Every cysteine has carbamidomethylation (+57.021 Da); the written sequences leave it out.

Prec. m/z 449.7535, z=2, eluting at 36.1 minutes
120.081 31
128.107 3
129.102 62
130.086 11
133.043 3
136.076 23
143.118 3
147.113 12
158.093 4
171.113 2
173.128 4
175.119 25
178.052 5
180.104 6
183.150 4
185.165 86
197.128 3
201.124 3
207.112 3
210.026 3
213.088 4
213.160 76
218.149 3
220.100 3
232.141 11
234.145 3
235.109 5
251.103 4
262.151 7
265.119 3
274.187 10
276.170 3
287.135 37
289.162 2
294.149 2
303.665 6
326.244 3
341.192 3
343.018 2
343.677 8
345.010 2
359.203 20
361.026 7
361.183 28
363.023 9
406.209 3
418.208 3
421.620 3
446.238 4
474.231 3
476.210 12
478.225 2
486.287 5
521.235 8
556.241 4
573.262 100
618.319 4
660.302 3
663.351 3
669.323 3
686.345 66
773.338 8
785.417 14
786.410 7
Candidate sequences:
- IVLPDEGR (confidence 0.99)
PTMs: none; Formula: C39H67N11O13; Calculated monoisotopic mass: 897.4920 Da; Precursor error: +0.5 ppm; Neutral mass: 897.492 Da; Specificity: one end was not made by the enzyme
Interpreted peaks:
ion	m/z
y1-NH3	158.09
y1	175.12
a2	185.17
int. PD	213.09
b2	213.16
y2	232.14
y5^2	287.14
b3	326.24
y6^2	343.68
y3	361.18
y4	476.21
y5-NH3	556.24
y5	573.26
y6-NH3	669.32
y6	686.35
y7	785.42

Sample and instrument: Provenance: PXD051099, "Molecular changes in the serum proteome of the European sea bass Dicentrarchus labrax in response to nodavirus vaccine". Sample organism: Dicentrarchus labrax. Conditions of this sample: material: blood serum. Proteolytic enzyme: trypsin. Instrument used: Orbitrap Exploris 480.